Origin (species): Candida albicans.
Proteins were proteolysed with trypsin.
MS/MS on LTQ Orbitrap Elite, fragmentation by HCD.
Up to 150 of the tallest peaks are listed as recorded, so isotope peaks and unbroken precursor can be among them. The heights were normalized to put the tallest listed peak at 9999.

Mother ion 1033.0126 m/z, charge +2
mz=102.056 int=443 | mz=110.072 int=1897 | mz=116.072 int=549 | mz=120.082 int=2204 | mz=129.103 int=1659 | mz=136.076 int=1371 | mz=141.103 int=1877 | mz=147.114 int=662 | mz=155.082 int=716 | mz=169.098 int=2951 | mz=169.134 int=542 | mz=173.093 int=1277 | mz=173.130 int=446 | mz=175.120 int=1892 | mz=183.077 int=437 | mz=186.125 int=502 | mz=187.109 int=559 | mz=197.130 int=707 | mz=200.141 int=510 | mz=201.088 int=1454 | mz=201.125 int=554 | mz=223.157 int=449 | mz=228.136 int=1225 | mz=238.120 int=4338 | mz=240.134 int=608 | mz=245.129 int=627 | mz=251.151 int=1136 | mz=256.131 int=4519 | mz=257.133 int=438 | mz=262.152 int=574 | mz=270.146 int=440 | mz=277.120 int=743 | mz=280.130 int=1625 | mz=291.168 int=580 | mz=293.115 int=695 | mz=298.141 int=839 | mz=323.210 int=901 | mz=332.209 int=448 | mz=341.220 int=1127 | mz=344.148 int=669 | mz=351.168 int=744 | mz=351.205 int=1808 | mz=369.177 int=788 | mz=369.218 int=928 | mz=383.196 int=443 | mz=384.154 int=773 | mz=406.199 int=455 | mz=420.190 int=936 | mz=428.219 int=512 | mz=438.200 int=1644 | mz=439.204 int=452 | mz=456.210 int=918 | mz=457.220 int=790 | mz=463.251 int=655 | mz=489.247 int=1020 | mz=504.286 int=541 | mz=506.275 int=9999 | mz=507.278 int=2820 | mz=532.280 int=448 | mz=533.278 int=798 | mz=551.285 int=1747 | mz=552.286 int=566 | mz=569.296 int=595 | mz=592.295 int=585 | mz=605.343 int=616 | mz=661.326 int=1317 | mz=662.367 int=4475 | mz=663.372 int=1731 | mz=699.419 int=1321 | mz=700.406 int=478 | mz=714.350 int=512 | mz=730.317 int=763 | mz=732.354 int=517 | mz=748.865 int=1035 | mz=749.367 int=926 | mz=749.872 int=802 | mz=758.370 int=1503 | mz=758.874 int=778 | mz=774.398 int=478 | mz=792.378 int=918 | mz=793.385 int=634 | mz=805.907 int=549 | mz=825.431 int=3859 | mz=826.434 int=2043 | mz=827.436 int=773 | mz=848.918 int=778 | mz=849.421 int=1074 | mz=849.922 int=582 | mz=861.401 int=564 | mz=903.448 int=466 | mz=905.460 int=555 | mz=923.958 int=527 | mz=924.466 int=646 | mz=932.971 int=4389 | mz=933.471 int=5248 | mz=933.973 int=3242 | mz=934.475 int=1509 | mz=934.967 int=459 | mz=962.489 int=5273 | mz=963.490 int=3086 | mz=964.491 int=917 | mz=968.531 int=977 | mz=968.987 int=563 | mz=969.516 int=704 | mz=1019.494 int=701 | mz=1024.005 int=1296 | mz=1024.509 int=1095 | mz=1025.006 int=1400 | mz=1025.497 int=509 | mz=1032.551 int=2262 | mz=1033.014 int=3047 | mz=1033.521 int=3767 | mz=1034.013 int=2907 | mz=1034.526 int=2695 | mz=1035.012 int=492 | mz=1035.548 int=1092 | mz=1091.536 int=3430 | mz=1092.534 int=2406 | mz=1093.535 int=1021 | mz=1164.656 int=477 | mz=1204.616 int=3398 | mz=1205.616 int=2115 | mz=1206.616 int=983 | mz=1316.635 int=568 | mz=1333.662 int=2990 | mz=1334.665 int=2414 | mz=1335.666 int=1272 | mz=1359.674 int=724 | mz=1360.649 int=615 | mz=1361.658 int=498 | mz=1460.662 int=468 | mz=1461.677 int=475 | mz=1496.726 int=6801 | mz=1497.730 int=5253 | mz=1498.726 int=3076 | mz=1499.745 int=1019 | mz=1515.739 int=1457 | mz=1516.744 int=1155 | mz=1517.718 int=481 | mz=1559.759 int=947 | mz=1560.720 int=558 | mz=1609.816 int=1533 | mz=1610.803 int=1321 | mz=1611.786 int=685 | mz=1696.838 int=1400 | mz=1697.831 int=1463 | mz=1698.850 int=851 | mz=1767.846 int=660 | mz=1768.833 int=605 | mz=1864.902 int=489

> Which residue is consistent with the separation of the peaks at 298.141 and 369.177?
The residue mass of alanine (A) is 71.037, which matches the gap of 71.036.

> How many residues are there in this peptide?
18 residues long.

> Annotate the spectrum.
175.120: y1+, 262.152: y2+, 506.275: y4+, 605.343: y5+, 662.367: y6+, 825.431: y7+, 962.489: y8+, 1091.536: y9+, 1204.616: y10+, 1333.662: y11+, 1496.726: y12+, 748.865: y12++, 1609.816: y13+, 1696.838: y14+, 848.918: y14++, 932.971: y16++, 201.088: b2+, 298.141: b3+, 369.177: b4+, 456.210: b5+, 569.296: b6+, 732.354: b7+, 861.401: b8+, 1460.662: b13+, 1559.759: b14+, 245.129: y2-NH3+, 489.247: y4-NH3+, 1316.635: y11-NH3+, 923.958: y16-H2O++, 183.077: b2-H2O+, 280.130: b3-H2O+, 351.168: b4-H2O+, 438.200: b5-H2O+, 551.285: b6-H2O+, 714.350: b7-H2O+, 102.056: a1+, 173.093: a2+, 270.146: a3+, 428.219: a5+, 1024.005: precursor-H2O++, 1033.014: precursor++, 141.103: int AP-CO, 169.098: int AP, 169.134: int VP-CO, 173.130: int SI-CO, 197.130: int VP, 201.125: int SI, 238.120: int PAS-H2O, 240.134: int APA, 256.131: int PAS, 293.115: int YE, 406.199: int IYE, 457.220: int HYGV, 532.280: int PASIY, 661.326: int PASIYE, 110.072: H immonium, 120.082: F immonium, 136.076: Y immonium, 257.133: int PAS iso1, 439.204: b5-H2O+ iso1, 507.278: y4+ iso1, 552.286: b6-H2O+ iso1, 663.372: y6+ iso1, 749.367: y12++ iso1, 749.872: y12++ iso2, 826.434: y7+ iso1, 827.436: y7+ iso2, 849.421: y14++ iso1, 849.922: y14++ iso2, 924.466: y16-H2O++ iso1, 933.471: y16++ iso1, 933.973: y16++ iso2, 934.475: y16++ iso3, 963.490: y8+ iso1, 964.491: y8+ iso2, 1024.509: precursor-H2O++ iso1, 1025.006: precursor-H2O++ iso2, 1033.521: precursor++ iso1, 1092.534: y9+ iso1, 1093.535: y9+ iso2, 1205.616: y10+ iso1, 1206.616: y10+ iso2, 1334.665: y11+ iso1, 1335.666: y11+ iso2, 1461.677: b13+ iso1, 1497.730: y12+ iso1, 1498.726: y12+ iso2, 1697.831: y14+ iso1

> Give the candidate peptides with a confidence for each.
EAPASIYELEHYGVPFSR (99%)

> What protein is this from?
Succinate dehydrogenase [ubiquinone] flavoprotein subunit, mitochondrial (SDH12, Q5A1E8), residues 138 to 155.

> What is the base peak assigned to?
Ion y4+ is the peak at m/z 506.275: the last 4 residues (PFSR), charge 1+.

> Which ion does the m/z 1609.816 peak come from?
You are looking at y13+ at m/z 1609.816, which corresponds to the last 13 residues (IYELEHYGVPFSR), charge 1+.

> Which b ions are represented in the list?
b2, b3, b4, b5, b6, b7, b8, b13 and b14.